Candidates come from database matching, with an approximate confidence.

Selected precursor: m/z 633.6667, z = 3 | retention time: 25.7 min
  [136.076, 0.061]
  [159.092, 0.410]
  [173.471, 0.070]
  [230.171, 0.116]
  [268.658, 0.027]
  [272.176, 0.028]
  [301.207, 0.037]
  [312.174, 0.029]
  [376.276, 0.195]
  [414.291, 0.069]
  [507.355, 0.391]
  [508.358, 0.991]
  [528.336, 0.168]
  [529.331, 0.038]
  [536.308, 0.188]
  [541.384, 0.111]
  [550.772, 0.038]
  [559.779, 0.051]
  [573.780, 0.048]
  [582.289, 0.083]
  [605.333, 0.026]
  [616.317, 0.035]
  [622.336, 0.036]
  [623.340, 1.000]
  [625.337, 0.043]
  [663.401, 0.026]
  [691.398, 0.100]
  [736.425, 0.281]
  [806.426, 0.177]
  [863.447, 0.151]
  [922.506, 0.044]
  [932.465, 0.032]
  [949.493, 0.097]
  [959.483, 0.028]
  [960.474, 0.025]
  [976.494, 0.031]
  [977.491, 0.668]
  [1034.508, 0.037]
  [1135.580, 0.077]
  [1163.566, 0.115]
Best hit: (tmt)-ALNYDGNWISC(cam)K(tmt) [very high, 99%]
Modifications: a TMT 6/10/11-plex tag on the N-terminus, carbamidomethylation on C11 and a TMT 6/10/11-plex tag on K12
Theoretical neutral mass: 1897.9762 Da
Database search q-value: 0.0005
Precursor neutral mass: 1897.978 Da
Residues the ladder does not order: none
Annotated peaks:
y3 623.340
b7 977.491
Imm-W 159.092
y4 736.425
y1 376.276
y2 536.308
b5 806.426
b3 528.336
b6 863.447
cleaved tag 230.171
b8 1163.566
b4 691.398
a7 949.493
a8 1135.580
b2 414.291
Imm-Y 136.076
y5 922.506
b1 301.207
y3^2 312.174
b7-H2O 959.483
y2^2 268.658
a4 663.401
y3-H2O 605.333

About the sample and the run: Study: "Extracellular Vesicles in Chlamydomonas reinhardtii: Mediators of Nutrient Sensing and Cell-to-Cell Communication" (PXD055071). The sample was taken from Chlamydomonas reinhardtii. Conditions of this sample: material: extracellular vesicles from culture medium. Digestion was done with trypsin. Instrument: Orbitrap Fusion; fragmentation: HCD.